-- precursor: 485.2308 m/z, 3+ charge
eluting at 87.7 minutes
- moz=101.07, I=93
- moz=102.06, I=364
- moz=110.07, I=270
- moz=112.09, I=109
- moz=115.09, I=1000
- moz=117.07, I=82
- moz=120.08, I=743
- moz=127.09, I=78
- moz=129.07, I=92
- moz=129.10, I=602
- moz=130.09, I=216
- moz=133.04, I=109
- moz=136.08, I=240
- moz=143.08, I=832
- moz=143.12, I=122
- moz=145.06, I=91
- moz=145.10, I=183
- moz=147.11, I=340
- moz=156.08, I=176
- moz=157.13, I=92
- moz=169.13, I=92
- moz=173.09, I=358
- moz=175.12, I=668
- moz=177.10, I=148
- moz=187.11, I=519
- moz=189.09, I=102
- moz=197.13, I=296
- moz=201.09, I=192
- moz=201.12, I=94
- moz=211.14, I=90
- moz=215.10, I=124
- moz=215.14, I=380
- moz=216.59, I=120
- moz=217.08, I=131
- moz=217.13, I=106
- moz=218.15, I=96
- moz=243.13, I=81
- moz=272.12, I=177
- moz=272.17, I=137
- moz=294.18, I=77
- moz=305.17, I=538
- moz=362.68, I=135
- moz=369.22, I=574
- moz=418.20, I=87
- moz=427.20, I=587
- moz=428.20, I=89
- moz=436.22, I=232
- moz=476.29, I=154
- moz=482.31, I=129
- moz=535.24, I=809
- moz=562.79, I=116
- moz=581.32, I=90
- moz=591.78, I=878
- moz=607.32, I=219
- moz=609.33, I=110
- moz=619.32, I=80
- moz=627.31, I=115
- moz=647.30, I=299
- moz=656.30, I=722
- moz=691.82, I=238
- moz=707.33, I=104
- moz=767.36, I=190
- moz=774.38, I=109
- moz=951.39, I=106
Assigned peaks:
| m/z | ion |
|---|---|
| 175.12 | y1 +R |
| 609.33 | y4 +FMR |
| 305.17 | y4^2 |
| 362.68 | y5^2 +D |
| 427.20 | y6^2 +E |
| 535.24 | y8^2 +TD |
| 591.78 | y9^2 +L |
| 656.30 | y10^2 +E |
| 691.82 | y11^2 +A |
| 143.08 | b2 +AA |
| 272.12 | b3 +E |
| 707.33 | y5-NH3 |
| 418.20 | y6-H2O^2 |
| 951.39 | y7-NH3 |
| 647.30 | y10-H2O^2 |
| 115.09 | a2 |
| 173.09 | AE-CO internal |
| 189.09 | TD-CO internal |
| 197.13 | LT-H2O internal |
| 201.09 | AE internal |
| 215.14 | LT internal |
| 217.08 | TD internal |
| 243.13 | EL internal |
| 102.06 | imm(E) |
| 112.09 | imm(R-NH3) |
| 120.08 | imm(F) |
Sequence: AAELTDEDFMRR
Probability: 99%
Modifications: none
Chemical formula: C60H96N18O22S
Monoisotopic mass: 1452.6667 Da
Mass error: +2.6 ppm
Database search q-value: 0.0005
Protein: Protein bassoon (BSN, Q9UPA5)
Species: Homo sapiens
Neutral mass: 1452.671 Da

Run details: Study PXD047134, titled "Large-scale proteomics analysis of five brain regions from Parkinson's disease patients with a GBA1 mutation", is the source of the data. The sample derives from Homo sapiens. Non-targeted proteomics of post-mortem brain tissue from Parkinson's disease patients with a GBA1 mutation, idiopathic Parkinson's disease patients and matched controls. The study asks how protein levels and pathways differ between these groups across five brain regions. Experimental condition: material: brain tissue; clinical group: idiopathic Parkinson's disease. Digestion protease: trypsin. MS2 spectra: HCD, acquired on Q Exactive HF.